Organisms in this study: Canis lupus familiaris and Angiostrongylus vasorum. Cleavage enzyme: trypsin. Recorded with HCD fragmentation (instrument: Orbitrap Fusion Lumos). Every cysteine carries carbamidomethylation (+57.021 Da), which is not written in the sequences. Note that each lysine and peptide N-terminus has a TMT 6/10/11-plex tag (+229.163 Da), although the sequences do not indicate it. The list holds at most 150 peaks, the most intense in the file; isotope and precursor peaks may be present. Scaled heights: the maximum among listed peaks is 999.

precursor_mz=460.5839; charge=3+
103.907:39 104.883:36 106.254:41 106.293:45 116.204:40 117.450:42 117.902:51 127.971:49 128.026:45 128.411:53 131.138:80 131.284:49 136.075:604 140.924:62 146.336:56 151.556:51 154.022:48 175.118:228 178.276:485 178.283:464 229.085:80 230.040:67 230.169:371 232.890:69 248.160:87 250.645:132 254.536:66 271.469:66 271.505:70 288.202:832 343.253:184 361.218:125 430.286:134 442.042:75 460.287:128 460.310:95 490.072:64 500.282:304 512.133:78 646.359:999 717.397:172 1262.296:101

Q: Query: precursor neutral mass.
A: That works out to 1378.730 Da: (m/z − 1.00728) × 3.

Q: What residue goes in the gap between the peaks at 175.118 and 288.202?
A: Taking the difference yields 113.084, in agreement with leucine or isoleucine (L/I), residue mass 113.084.

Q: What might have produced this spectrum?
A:
1) LSTDAYPDLR: 99%

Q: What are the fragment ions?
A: [(131.138, "tag reporter"), (136.075, "imm. Y"), (175.118, "y1"), (230.169, "cleaved tag"), (250.645, "y4^2"), (288.202, "y2"), (343.253, "b1"), (430.286, "b2"), (500.282, "y4"), (646.359, "b4"), (717.397, "b5")]

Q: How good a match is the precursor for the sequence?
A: Calculated m/z 460.5838 implies an error of +0.2 ppm.

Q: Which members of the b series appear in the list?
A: b1, b2, b4 and b5.